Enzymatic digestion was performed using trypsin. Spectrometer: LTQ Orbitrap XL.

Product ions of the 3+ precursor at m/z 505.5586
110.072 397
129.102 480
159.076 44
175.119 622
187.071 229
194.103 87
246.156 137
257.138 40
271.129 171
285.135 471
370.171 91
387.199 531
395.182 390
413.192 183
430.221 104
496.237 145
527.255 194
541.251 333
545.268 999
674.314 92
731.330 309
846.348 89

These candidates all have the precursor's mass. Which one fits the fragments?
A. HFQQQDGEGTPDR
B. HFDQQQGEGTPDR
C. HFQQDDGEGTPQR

A = HFQQQDGEGTPDR.

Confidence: very strong
Ions assigned:
m/z 110.072: immonium H
m/z 159.076: GT internal
m/z 175.119: y1
m/z 187.071: GE internal
m/z 194.103: y3(2+)
m/z 257.138: a2
m/z 271.129: b4(2+)
m/z 285.135: b2
m/z 370.171: y3-NH3
m/z 387.199: y3
m/z 395.182: b3-H2O
m/z 413.192: b3
m/z 527.255: y5-H2O
m/z 541.251: b4
m/z 545.268: y5
m/z 674.314: y6
m/z 731.330: y7